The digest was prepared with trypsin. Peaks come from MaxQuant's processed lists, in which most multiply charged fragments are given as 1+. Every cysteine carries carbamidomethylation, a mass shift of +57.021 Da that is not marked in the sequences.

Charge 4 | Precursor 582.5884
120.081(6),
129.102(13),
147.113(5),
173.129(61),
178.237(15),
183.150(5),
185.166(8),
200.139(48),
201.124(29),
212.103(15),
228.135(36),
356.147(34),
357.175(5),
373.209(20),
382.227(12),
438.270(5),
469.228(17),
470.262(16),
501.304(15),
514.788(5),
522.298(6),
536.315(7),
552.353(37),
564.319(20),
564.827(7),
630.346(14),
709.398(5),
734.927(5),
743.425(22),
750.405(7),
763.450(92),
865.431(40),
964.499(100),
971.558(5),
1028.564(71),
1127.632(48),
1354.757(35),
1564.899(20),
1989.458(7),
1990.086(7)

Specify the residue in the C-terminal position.
It is lysine (K).

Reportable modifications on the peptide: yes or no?
None to report.

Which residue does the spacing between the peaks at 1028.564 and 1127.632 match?
The residue matching the gap of 99.068 is valine (V), residue mass 99.068.

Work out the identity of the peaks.
* 147.11 = y1 +K
* 373.21 = y3 +PE
* 501.30 = y4 +K
* 630.35 = y5 +E
* 743.43 = y6 +I
* 1028.56 = y9 +GDI
* 514.79 = y9 2+
* 1127.63 = y10 +V
* 564.32 = y10 2+
* 1354.76 = y12 +NI
* 1564.90 = y14 +PL
* 522.30 = y14 3+
* 228.14 = b2 +NI
* 552.35 = b5 +KPV
* 763.45 = b7 +PN
* 382.23 = b7 2+
* 129.10 = y1-H2O
* 200.14 = a2
* 212.10 = int(PN)
* 438.27 = int(PLNI)

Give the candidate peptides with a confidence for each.
NIKPVPNPLNIVGDIIEKPEK 0.99